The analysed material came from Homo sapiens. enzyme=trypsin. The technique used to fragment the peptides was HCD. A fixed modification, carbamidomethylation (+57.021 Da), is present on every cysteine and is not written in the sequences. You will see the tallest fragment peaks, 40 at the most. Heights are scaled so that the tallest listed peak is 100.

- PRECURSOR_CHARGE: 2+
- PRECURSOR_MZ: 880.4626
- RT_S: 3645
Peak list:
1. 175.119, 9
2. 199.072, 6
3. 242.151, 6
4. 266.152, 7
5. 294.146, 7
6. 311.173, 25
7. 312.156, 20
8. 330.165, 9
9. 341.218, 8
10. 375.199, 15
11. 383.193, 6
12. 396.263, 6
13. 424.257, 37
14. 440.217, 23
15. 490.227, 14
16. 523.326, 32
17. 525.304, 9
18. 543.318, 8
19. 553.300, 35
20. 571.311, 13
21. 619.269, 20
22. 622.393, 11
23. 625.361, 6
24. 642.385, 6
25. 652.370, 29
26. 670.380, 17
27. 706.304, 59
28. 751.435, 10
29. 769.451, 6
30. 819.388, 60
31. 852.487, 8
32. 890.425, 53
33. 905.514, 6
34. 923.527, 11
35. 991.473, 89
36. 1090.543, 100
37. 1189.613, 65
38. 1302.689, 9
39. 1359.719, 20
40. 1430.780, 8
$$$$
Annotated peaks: 1090.543 y10+; 991.473 y9+; 1189.613 y11+; 819.388 y7+; 706.304 y6+; 890.425 y8+; 553.300 b6-H2O+; 652.370 b7-H2O+; 440.217 b5-H2O+; 1359.719 y13+; 312.156 b3-H2O+; 619.269 y5+; 670.380 b7+; 375.199 y3+; 490.227 y4+; 571.311 b6+; 923.527 b10-H2O+; 751.435 b8-H2O+; 330.165 b3+; 175.119 y1+; 1302.689 y12+; 543.318 a6+; 341.218 int. AGLV; 852.487 b9-H2O+; 769.451 b8+; 242.151 int. IAG; 199.072 b2-H2O+; 383.193 b4-H2O+; 642.385 a7+
Top hit: ESIAGLVVTAISEDAQ(+0.98)R
Confidence in the match: very strong
Elemental formula: C74H126N20O29
Theoretical neutral mass: 1758.9000 Da
Precursor error: +6.1 ppm
Matched intensity: 83%
Source protein: Transmembrane protein 252 (TMEM252, Q8N6L7)
Location: 149-165
Observed mass: 1758.911 Da